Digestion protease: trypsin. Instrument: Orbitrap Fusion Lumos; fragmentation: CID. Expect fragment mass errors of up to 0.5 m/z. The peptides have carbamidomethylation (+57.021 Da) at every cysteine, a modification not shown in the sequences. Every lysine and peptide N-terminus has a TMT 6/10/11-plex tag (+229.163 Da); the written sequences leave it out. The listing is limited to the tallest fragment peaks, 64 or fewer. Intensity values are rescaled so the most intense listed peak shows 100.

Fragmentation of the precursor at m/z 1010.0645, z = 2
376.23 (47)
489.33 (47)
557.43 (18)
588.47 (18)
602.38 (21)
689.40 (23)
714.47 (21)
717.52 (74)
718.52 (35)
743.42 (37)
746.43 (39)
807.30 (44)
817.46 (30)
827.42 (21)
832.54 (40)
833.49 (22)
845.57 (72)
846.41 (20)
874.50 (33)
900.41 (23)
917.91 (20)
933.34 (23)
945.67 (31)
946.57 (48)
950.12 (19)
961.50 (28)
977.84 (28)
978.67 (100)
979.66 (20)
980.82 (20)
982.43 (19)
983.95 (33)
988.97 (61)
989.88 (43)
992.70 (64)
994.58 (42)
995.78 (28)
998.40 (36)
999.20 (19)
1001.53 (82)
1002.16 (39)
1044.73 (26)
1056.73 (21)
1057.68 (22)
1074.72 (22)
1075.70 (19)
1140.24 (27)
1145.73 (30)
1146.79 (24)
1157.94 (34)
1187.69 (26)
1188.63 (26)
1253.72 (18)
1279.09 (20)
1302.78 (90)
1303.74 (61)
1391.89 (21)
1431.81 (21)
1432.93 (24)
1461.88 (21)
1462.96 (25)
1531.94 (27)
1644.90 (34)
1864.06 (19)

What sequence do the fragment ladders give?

Precursor m/z = 1010.0645, charge = 2+, neutral mass = 2018.114 Da.

y ions: C-terminus first, starting mass water plus a proton (19.018):
y1 376.23: +357.21 = K(+229.16)
y2 489.33: +113.10 = L/I
y3 588.47: +99.14 = V
y4 717.52: +129.05 = E
y5 832.54: +115.02 = D
y6 945.67: +113.13 = L/I
y8 1145.73: +200.06 = a gap that may be A + E, or L/I + S, or T + V (this step gives no order)
y ion 1461.88: +316.15 = a gap that may be C(+57.02) + R (this step gives no order)
Subtracting the last y ion from MH+: 557.24 = an open gap

b series, N-terminal end first, starting from the mass of a proton (1.007):
b ion 743.42: +742.41 = a gap that may be K(+229.16) + R, after taking off the terminal +229.16 (this step gives no order)
b ion 874.50: +131.08 = M
b ion 961.50: +87.00 = S
b ion 1074.72: +113.22 = L/I
b ion 1187.69: +112.97 = L/I
b ion 1302.78: +115.09 = D
b ion 1431.81: +129.03 = E
What is left from the last b ion to MH+ less water: 569.30 = an open gap

Given the precursor mass, the b ion at 743.42 and the y ion at 1461.88 break bonds that are 185.17 apart: a gap that may be A + N, or G + Q (this step gives no order)

These singly charged ions give only part of the sequence: [gap 557.24][gap 185.17]MSLLDEVLK. I and L are not distinguished.

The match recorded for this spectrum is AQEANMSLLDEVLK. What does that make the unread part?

Gap 557.24 -> [+229.1629]-AQE (557.301)
Gap 185.17 -> AN (185.080)
The peptide's calculated mass is 2018.112 Da.

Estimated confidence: 0.99
Matched peaks: y1 376.23 | y2 489.33 | y3 588.47 | y4 717.52 | y4 iso1 718.52 | b5 743.42 | y5 832.54 | y5 iso1 833.49 | b6 874.50 | y6 945.67 | b7 961.50 | p-18^2 1001.53 | b8 1074.72 | y8 1145.73 | y8 iso1 1146.79 | b9 1187.69 | b10 1302.78 | b10 iso1 1303.74 | b11 1431.81 | y11 1461.88